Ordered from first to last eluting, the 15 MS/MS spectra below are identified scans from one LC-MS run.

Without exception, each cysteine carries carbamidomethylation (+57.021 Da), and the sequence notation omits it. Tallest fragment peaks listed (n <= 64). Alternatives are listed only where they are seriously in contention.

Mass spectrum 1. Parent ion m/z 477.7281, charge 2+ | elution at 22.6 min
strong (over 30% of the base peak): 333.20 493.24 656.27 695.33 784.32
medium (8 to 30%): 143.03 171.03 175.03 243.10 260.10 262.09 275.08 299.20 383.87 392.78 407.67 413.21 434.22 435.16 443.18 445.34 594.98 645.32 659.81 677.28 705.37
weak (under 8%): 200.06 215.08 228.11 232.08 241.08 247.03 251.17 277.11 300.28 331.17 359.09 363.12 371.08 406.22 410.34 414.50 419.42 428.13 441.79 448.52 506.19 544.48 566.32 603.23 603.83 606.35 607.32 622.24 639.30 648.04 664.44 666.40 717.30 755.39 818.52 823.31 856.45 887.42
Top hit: VAQYCASR
Probability correct: 99%
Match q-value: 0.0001; Observed mass: 953.442 Da
Annotation:
a2 143.03
b2 171.03
y1 175.03
y2 262.09
b3 299.20
y3 333.20
y6-18^2 383.87
y6^2 392.78
y7^2 428.13
a4 434.22
y4 493.24
b5 622.24
y5-17 639.30
y5 656.27
y6 784.32

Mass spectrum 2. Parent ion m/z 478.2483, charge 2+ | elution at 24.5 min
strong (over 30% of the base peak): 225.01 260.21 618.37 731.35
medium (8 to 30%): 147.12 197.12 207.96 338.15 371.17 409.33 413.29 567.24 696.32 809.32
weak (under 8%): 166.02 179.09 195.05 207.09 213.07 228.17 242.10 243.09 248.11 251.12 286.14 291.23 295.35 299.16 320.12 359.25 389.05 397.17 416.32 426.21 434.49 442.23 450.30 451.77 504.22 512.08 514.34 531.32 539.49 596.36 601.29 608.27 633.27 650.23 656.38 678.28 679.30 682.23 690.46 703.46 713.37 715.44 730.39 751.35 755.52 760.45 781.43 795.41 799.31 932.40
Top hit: SHINDEIK
Probability correct: 99%
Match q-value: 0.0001; Observed mass: 954.482 Da
Annotation:
y1 147.12
a2 197.12
b2-18 207.09
b2 225.01
y2 260.21
b3-18 320.12
b3 338.15
y3-18 371.17
y4 504.22
b5 567.24
y5-17 601.29
y5 618.37
b6-18 678.28
b6-17 679.30
b6 696.32
y6-18 713.37
y6 731.35
b7 809.32

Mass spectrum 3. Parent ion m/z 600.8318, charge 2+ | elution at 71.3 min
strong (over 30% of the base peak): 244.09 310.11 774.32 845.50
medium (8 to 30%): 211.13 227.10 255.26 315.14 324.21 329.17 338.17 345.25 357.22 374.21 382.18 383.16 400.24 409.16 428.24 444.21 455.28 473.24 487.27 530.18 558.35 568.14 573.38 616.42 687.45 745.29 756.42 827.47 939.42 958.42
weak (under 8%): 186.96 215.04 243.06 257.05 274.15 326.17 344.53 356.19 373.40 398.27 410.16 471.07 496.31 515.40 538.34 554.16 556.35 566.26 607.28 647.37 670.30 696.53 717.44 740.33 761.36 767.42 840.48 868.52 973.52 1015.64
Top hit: ELLASEATAAPK
Probability correct: 99%
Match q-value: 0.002; Observed mass: 1199.649 Da
Annotation:
a2 215.04
y2-17 227.10
b2 243.06
y2 244.09
y3 315.14
b3-18 338.17
b3 356.19
b4-18 409.16
y5 487.27
b5-18 496.31
y6 558.35
y7-17 670.30
y7 687.45
y8-18 756.42
y8 774.32
y9-18 827.47
y9 845.50
b9-18 868.52
b10-18 939.42
y10 958.42

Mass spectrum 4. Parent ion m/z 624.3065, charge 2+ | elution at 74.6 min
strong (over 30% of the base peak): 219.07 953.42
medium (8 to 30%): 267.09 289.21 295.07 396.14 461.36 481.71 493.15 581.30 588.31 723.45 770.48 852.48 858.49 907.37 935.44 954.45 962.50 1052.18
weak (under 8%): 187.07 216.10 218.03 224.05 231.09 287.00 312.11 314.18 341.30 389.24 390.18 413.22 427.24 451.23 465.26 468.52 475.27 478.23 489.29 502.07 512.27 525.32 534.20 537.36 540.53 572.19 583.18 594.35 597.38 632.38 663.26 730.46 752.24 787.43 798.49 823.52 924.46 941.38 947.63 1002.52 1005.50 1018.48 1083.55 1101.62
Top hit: YMTEVYATAAK
Probability correct: 99%
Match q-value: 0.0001; Observed mass: 1246.598 Da
Annotation:
y2 218.03
a2 267.09
y3 289.21
b2 295.07
b3 396.14
y5 461.36
b4 525.32
y7 723.45
b6 787.43
y8 852.48
b7 858.49
y9-18 935.44
b8-18 941.38
y9 953.42
y9 M+1 954.45
a9 1002.52
b10-18 1083.55
b10 1101.62

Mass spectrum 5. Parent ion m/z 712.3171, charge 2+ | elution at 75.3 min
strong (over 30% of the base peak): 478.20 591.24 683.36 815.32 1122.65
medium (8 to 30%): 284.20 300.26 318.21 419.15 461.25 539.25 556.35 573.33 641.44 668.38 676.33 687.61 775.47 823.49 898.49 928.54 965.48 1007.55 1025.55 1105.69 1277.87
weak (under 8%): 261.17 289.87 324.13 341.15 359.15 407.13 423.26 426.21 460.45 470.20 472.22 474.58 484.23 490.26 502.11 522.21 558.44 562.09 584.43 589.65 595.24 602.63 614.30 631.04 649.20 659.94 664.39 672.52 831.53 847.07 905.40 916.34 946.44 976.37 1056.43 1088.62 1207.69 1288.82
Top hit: ETECEAILCNGK
Probability correct: 90%
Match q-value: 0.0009; Observed mass: 1422.620 Da
Annotation:
y3-18 300.26
y3 318.21
y4-17 461.25
y4 478.20
b4-18 502.11
y5-18 573.33
y5 591.24
b5 649.20
y7 775.47
b7-18 815.32
b8-18 928.54
b8 946.44

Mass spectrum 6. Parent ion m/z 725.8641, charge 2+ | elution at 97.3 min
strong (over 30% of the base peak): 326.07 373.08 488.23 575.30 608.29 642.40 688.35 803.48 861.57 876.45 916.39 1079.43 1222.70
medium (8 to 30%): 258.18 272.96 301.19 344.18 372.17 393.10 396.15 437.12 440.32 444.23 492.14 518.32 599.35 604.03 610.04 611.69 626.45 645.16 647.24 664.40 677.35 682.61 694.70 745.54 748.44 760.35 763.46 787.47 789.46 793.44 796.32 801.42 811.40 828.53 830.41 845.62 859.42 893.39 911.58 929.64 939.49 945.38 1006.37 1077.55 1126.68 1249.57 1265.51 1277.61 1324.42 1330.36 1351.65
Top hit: VSNAYEVLSDPEK
Probability correct: 99%
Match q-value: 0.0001; Observed mass: 1449.714 Da
Annotation:
y2-18 258.18
b3 301.19
a4 344.18
b4 372.17
y3 373.08
y4 488.23
b5-17 518.32
y5 575.30
b6-17 647.24
b6 664.40
y6 688.35
b7 763.46
y7 787.47
b8-17 859.42
b8 876.45
y8 916.39
b9-18 945.38
y9 1079.43
y12 1351.65

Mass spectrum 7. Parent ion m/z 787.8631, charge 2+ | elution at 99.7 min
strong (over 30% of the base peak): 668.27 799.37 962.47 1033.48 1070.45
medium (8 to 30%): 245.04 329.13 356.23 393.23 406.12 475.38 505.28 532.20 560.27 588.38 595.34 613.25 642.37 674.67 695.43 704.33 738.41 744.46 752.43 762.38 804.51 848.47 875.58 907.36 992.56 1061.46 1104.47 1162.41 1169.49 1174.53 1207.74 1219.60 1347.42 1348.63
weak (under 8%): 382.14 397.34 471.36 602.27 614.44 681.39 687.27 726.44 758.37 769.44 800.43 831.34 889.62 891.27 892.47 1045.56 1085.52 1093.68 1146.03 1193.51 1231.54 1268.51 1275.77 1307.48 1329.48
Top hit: VQQDAAYMYVCAR
Probability correct: 99%
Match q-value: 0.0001; Observed mass: 1573.712 Da
Annotation:
b3 356.23
y3 406.12
b4 471.36
y4 505.28
b6-18 595.34
b6 613.25
b6 M+1 614.44
y5 668.27
y12^2 738.41
b7-18 758.37
y6 799.37
y6 M+1 800.43
b8 907.36
y7 962.47
y8 1033.48
b9 1070.45
y9 1104.47
b10 1169.49
y10 1219.60
y11 1347.42

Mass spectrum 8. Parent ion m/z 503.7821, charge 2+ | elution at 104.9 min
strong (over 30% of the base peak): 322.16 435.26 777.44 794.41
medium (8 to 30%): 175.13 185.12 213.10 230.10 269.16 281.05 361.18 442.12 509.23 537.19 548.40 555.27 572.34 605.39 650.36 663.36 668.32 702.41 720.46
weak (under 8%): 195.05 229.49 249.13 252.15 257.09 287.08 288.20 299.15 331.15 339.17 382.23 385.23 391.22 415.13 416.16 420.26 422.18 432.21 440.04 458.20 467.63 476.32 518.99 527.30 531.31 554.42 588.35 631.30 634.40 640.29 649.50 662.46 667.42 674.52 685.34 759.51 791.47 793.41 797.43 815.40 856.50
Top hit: VIMNNFIR
Probability correct: 99%
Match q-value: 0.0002; Observed mass: 1005.550 Da
Annotation:
y1 175.13
a2 185.12
b2 213.10
y2 288.20
y3 435.26
b4 458.20
y4-18 531.31
b5-17 555.27
b5 572.34
y5 663.36
b6-17 702.41
y6 794.41
b7-17 815.40

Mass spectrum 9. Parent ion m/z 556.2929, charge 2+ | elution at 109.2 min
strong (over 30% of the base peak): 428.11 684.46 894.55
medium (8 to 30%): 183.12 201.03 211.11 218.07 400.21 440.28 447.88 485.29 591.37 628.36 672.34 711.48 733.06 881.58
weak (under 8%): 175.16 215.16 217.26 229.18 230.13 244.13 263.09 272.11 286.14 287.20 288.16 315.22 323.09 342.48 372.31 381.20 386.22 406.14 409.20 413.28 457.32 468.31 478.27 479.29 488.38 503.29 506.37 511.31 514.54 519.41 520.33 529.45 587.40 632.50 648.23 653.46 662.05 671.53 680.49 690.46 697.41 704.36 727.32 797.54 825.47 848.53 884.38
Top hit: GCPLPFPAPR
Probability correct: 99%
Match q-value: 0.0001; Observed mass: 1110.571 Da
Annotation:
y1 175.16
b2-17 201.03
b2 218.07
y2 272.11
b3 315.22
a4 400.21
b4 428.11
y4 440.28
y8^2 447.88
y5 587.40
b6 672.34
y6 684.46
y7 797.54
y8 894.55

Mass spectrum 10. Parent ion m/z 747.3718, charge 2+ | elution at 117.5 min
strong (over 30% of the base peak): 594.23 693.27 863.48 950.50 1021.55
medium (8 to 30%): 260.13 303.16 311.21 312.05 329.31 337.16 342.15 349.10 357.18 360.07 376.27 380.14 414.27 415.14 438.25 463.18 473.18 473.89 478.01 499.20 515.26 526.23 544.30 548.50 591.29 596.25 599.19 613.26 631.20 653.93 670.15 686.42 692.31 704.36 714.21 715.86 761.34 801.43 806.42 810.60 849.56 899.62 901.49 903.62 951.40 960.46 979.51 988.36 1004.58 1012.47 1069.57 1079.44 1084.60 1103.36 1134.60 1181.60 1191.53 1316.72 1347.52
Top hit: AGACLASGIVMCGVK
Probability correct: 99%
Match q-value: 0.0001; Observed mass: 1492.729 Da
Annotation:
y3 303.16
b4-18 342.15
b4 360.07
y4 463.18
b5 473.18
b6-18 526.23
b6 544.30
y5 594.23
b7-18 613.26
b7 631.20
y6 693.27
b9 801.43
y7 806.42
y8 863.48
y9 950.50
y9 M+1 951.40
y10 1021.55
y11 1134.60
b12 1191.53
b14 1347.52

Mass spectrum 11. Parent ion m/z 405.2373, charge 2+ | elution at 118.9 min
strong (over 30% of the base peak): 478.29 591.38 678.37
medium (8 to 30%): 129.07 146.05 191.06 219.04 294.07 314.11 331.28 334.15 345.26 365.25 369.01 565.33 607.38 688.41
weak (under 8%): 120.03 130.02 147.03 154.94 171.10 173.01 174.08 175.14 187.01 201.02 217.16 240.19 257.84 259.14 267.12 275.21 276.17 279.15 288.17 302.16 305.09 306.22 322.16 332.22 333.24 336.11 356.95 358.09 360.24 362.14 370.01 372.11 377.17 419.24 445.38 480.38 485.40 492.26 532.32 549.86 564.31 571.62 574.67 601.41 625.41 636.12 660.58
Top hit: MSLIAFK
Probability correct: 99%
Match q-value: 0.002; Observed mass: 808.460 Da
Annotation:
Imm-F 120.03
y1-18 129.07
a2 191.06
b2-18 201.02
b2 219.04
y2-18 276.17
y2 294.07
b3-18 314.11
y3 365.25
y4 478.29
y5 591.38
y6 678.37

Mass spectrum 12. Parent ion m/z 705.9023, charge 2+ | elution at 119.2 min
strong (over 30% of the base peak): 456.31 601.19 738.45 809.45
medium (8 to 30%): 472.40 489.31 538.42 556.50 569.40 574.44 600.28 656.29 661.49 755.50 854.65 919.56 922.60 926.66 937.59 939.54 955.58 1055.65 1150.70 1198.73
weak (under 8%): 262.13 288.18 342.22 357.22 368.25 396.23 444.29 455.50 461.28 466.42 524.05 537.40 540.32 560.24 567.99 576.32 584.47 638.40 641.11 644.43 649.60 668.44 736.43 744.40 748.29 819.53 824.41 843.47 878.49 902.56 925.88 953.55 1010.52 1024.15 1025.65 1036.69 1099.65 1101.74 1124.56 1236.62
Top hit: IFNNIAHEALLR
Probability correct: 99%
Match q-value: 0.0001; Observed mass: 1409.790 Da
Annotation:
y2 288.18
b3-18 357.22
a4 461.28
y4 472.40
b4 489.31
a5 574.44
y11^2 649.60
b6-17 656.29
y6 738.45
y7 809.45
y8 922.60
b8 939.54
b9 1010.52
y9 1036.69
y10 1150.70
b11 1236.62

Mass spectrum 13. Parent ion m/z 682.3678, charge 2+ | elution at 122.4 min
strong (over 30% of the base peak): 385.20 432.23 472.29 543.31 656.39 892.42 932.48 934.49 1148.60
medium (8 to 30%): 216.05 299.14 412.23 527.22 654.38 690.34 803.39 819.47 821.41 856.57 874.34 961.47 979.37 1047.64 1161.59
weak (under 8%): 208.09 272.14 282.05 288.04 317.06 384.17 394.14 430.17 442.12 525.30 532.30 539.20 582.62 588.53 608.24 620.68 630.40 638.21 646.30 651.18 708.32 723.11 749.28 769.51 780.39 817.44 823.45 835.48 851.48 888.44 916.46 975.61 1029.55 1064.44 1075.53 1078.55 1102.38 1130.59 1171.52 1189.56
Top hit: SQTLDYIASPLR
Probability correct: 99%
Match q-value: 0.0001; Observed mass: 1362.721 Da
Annotation:
b2 216.05
y2 288.04
b3-18 299.14
b3 317.06
y3 385.20
b4-18 412.23
b4 430.17
y4 472.29
y5-18 525.30
b5-18 527.22
y5 543.31
y6 656.39
b6-18 690.34
b6 708.32
b7-18 803.39
y7 819.47
b7 821.41
b8-18 874.34
b8 892.42
y8-18 916.46
y8 934.49
b9-18 961.47
b9 979.37
y9-18 1029.55
y9 1047.64
y10-18 1130.59
y10 1148.60
a11 1161.59
b11-18 1171.52
b11 1189.56

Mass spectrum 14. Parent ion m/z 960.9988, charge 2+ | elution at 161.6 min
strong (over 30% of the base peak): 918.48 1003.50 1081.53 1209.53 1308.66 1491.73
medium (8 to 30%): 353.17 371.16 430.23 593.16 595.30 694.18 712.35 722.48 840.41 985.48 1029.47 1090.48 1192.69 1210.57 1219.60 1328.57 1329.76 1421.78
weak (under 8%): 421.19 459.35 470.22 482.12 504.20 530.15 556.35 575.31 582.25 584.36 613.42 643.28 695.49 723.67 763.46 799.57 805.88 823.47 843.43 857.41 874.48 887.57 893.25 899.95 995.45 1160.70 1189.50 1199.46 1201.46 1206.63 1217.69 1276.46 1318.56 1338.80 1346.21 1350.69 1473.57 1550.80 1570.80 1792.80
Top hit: ELQELVQYPVEYPWK
Probability correct: 99%
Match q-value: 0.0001; Observed mass: 1919.983 Da
Annotation:
b3-18 353.17
b3 371.16
y3 430.23
b4-18 482.12
y4-18 575.31
y4 593.16
b5-18 595.30
b5 613.42
b6-17 695.49
b6 712.35
y5 722.48
y5 M+1 723.67
b7-17 823.47
b7 840.41
y7 918.48
b8-18 985.48
b8 1003.50
y8 1081.53
y9 1209.53
y9 M+1 1210.57
y10 1308.66
b11 1328.57
b11 M+1 1329.76
y11 1421.78
b12 1491.73
y12 1550.80
b13-18 1570.80

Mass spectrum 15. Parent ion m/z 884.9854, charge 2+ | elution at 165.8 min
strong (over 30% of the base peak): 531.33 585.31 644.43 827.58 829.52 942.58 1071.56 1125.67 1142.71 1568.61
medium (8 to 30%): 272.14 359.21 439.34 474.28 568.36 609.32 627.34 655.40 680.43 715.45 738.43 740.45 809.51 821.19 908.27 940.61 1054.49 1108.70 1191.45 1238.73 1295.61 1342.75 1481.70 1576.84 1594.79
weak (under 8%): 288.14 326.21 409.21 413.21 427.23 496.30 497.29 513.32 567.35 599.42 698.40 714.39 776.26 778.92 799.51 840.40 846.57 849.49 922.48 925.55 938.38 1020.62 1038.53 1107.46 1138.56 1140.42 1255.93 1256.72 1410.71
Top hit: ISPESLAELNALGDALR
Probability correct: 99%
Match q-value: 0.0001; Observed mass: 1767.956 Da
Annotation:
y2 288.14
y3 359.21
b4-18 409.21
b4 427.23
y4 474.28
b5-18 496.30
b5-17 497.29
y5-18 513.32
y5 531.33
a6 599.42
b6-18 609.32
b6 627.34
y6 644.43
b7-18 680.43
y7 715.45
a8 799.51
b8-18 809.51
b8 827.58
y8 829.52
b9-18 922.48
y9-17 925.55
b9 940.61
y9 942.58
b10 1054.49
y10 1071.56
b11-18 1107.46
b11 1125.67
y11 1142.71
b12 1238.73
b13 1295.61
y13 1342.75
b14 1410.71
b15 1481.70
b16-18 1576.84
b16 1594.79

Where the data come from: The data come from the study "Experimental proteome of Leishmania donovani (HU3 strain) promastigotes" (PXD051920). The sample comes from Leishmania donovani. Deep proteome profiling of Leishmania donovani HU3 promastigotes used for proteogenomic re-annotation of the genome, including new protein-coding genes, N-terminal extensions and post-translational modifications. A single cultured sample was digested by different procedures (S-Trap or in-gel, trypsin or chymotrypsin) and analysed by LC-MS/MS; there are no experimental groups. Sample details: strain: HU3; material: promastigote cells; time: mid-logarithmic growth phase; medium: RPMI with 10% fetal bovine serum and hemin. The protease here was trypsin. The data come from LTQ Orbitrap Velos. The fragment scans are low resolution (about ±0.5 m/z).